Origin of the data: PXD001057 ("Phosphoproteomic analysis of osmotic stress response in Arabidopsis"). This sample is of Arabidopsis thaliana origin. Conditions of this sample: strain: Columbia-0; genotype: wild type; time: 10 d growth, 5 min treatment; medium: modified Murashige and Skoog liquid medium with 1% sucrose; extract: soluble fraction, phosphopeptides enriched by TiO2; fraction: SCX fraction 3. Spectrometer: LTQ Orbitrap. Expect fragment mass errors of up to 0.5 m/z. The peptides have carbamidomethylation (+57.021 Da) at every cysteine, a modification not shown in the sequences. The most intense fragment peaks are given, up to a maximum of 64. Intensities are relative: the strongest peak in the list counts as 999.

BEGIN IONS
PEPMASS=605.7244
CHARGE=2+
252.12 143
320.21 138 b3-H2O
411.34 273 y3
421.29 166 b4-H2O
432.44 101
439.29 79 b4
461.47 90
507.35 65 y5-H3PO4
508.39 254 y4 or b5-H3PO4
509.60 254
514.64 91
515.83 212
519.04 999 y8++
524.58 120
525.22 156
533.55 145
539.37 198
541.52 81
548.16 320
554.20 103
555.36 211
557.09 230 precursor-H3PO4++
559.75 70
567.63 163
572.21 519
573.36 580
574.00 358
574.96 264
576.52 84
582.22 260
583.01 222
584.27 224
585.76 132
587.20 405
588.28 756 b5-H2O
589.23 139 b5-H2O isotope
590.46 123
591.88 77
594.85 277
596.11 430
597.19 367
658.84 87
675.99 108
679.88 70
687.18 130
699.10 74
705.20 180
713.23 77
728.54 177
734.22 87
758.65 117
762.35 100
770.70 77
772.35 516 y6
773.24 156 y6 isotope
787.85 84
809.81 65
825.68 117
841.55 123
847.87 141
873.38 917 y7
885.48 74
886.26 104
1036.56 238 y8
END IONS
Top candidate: SSYTS[+79.9663]PPS[+79.9663]PK, confident, 98%
Modifications: phosphorylation on S5 and phosphorylation on S8
Precursor mass error: -1.1 ppm
Bond coverage: 4 of 9
Residues whose order the peaks leave open: S5-P7, S8-K10